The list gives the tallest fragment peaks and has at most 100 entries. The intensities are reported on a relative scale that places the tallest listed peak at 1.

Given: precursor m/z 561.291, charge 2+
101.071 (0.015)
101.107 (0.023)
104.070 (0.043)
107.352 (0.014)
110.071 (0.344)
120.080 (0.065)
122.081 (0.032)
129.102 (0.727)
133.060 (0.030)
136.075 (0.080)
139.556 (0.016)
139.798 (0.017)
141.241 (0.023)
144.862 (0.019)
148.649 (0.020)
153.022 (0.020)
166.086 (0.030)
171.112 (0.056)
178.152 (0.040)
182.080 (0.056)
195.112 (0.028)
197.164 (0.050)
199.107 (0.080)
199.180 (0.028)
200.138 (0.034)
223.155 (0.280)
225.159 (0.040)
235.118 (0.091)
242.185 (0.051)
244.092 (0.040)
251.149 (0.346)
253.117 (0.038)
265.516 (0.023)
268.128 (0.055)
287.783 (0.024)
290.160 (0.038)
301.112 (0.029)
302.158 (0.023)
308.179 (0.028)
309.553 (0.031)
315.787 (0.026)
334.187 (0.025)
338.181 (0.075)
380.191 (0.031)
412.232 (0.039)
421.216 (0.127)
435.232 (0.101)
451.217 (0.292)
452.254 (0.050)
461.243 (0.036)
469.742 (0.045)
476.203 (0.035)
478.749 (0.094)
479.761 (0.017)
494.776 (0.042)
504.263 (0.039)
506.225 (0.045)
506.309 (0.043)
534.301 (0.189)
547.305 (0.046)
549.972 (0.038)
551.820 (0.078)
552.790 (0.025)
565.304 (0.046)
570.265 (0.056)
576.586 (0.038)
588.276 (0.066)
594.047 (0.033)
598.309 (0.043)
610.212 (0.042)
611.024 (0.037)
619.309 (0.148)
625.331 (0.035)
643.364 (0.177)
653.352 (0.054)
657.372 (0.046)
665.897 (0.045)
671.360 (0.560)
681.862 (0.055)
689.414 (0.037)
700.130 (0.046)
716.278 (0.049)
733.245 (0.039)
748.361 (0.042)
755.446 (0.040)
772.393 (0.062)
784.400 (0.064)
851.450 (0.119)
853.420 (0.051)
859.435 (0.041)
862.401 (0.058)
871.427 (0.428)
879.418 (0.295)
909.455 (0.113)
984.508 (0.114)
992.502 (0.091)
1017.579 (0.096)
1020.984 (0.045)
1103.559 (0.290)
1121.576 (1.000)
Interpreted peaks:
  166.086 y1+ +F
  253.117 y2+ +S
  451.217 y4+ +PT
  588.276 y5+ +H
  784.400 y7+ +PV
  871.427 y8+ +S
  984.508 y9+ +L
  251.149 b2+ +HL
  338.181 b3+ +S
  435.232 b4+ +P
  534.301 b5+ +V
  671.360 b6+ +H
  478.749 b9++ +PTS
  570.265 y5-H2O+
  853.420 y8-H2O+
  653.352 b6-H2O+
  851.450 b8-H2O+
  469.742 b9-H2O++
  223.155 a2+
  506.309 a5+
  643.364 a6+
  1121.576 prec+
  334.187 int PVH
  421.216 int SPVH
  110.071 imm H
  120.080 imm F
Top hit: HLSPVHPTSF
Conf.: very strong, 99%
Other contenders: nothing close
Molecular formula: C52H76N14O14 | Explained intensity: 52% | Bonds covered: 8 of 9 | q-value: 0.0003 | From protein: Zinc finger protein 40 (HIVEP1, P15822) | Protein positions: 1442-1451 | Precursor neutral mass: 1120.567 Da | Order not shown by the fragments: P7-T8

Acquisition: Conditions of this sample: organism: Homo sapiens infected with Mycobacterium bovis BCG; strain: THP-1; material: macrophage-like cells (PMA-differentiated); treatment: infection with BCG-GFP; extract: HLA class I-bound peptides (W6/32 immunoprecipitation); fraction: pooled odd HPLC fractions. No digest: the peptides were measured without adding a protease. Instrument | Orbitrap Fusion Lumos.